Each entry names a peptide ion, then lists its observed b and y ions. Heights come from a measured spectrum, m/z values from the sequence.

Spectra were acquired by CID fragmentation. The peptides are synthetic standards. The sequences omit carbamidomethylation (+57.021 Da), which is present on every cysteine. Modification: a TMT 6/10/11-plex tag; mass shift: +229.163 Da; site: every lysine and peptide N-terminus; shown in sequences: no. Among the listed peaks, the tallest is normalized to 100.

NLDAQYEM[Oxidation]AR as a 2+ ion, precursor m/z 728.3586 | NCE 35
246.156 / 1 "y2"
344.213 / 9 "b1"
393.191 / 7 "y3"
457.297 / 7 "b2"
572.324 / 100 "b3"
643.361 / 6 "b4"
685.297 / 2 "y5"
771.420 / 12 "b5"
813.356 / 2 "y6"
884.393 / 64 "y7"
934.483 / 7 "b6"
999.420 / 8 "y8"
1063.526 / 19 "b7"
1112.504 / 6 "y9"
1210.561 / 3 "b8"
1281.598 / 5 "b9"

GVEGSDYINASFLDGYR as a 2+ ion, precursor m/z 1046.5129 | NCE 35
386.260 / 8 "b2"
395.204 / 82 "y3"
510.231 / 5 "y4"
515.303 / 20 "b3"
572.324 / 8 "b4"
623.315 / 3 "y5"
659.356 / 9 "b5"
717.338 / 3 "y12++"
770.383 / 9 "y6"
774.383 / 100 "b6"
853.886 / 3 "y15++"
857.415 / 14 "y7"
928.452 / 14 "y8"
937.446 / 33 "b7"
1050.531 / 11 "b8"
1155.579 / 15 "y10"
1164.573 / 20 "b9"
1235.611 / 20 "b10"
1318.643 / 89 "y11"
1322.643 / 8 "b11"
1433.670 / 9 "y12"
1469.711 / 6 "b12"
1520.702 / 6 "y13"
1577.723 / 27 "y14"
1582.795 / 9 "b13"
1697.822 / 94 "b14"
1706.766 / 9 "y15"
1805.834 / 2 "y16"
1917.907 / 6 "b16"

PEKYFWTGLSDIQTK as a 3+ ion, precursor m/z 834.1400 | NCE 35
376.276 / 12 "y1"
407.265 / 4 "b3++"
456.266 / 5 "b2"
477.323 / 15 "y2"
488.797 / 7 "b4++"
562.331 / 23 "b5++"
596.343 / 2 "y9++"
605.382 / 21 "y3"
655.371 / 24 "b6++"
689.382 / 3 "y10++"
705.895 / 26 "b7++"
718.466 / 34 "y4"
734.405 / 50 "b8++"
762.917 / 4 "y11++"
790.948 / 31 "b9++"
813.523 / 10 "b3"
844.448 / 1 "y12++"
891.977 / 100 "b11++"
920.525 / 28 "y6"
948.519 / 25 "b12++"
976.587 / 5 "b4"
1012.548 / 20 "b13++"
1023.077 / 8 "y13++"
1033.609 / 7 "y7"
1063.072 / 4 "b14++"
1087.599 / 1 "y14++"
1090.631 / 16 "y8"
1123.655 / 6 "b5"
1191.678 / 11 "y9"
1309.734 / 4 "b6"
1377.758 / 5 "y10"
1410.782 / 2 "b7"
1524.826 / 2 "y11"
1580.888 / 1 "b9"